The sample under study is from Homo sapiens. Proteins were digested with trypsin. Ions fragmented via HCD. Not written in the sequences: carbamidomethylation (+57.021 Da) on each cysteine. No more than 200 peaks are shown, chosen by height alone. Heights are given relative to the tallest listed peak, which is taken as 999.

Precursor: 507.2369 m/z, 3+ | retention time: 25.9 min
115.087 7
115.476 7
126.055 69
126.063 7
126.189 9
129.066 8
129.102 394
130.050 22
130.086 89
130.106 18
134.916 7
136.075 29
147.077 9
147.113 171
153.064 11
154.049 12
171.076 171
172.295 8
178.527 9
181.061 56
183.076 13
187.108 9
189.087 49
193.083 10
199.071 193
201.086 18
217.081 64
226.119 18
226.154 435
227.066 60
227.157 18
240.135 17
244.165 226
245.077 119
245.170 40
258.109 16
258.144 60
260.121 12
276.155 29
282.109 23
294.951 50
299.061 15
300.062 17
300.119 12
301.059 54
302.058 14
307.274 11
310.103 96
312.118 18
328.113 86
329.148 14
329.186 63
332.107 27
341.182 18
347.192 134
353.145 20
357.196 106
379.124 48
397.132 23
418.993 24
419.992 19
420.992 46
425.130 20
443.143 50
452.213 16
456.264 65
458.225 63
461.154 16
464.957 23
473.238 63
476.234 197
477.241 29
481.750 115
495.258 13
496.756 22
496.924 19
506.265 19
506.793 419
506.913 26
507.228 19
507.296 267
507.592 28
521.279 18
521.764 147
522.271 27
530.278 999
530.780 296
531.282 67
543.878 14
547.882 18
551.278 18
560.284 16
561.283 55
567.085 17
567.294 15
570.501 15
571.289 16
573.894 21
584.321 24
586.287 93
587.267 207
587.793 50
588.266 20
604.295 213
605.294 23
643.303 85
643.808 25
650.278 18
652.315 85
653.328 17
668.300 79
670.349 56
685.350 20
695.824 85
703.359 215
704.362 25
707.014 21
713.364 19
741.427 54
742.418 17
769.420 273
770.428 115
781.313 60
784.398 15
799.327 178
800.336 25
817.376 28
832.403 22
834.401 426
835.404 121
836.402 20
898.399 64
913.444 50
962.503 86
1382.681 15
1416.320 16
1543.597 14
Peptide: [+43.0058]-EDIERMVQEAEK - 90%
Modifications: carbamylation on the N-terminus | Elemental formula: C61H102N18O25S | Calculated mass: 1518.6984 Da | Error: -6.3 ppm | Explained intensity: 39% | Source protein: Heat shock cognate 71 kDa protein (HSPA8, P11142) | Protein positions: 513-524 | Stretches of unproven order: E1-R5
Ions assigned: [(129.102, "y1-H2O"), (130.086, "y1-NH3"), (130.106, "y1-H2O iso1"), (147.113, "y1"), (258.144, "y2-H2O"), (276.155, "y2"), (329.148, "int QEA"), (347.192, "y3"), (458.225, "y4-H2O"), (476.234, "y4"), (477.241, "y4 iso1"), (530.278, "int IERM"), (531.282, "int IERM iso1"), (586.287, "y5-H2O"), (587.267, "b9++"), (604.295, "y5"), (605.294, "y5 iso1"), (668.300, "b5-H2O"), (685.350, "y6-H2O"), (703.359, "y6"), (704.362, "y6 iso1"), (817.376, "y7-NH3"), (834.401, "y7"), (835.404, "y7 iso1"), (836.402, "y7 iso2")]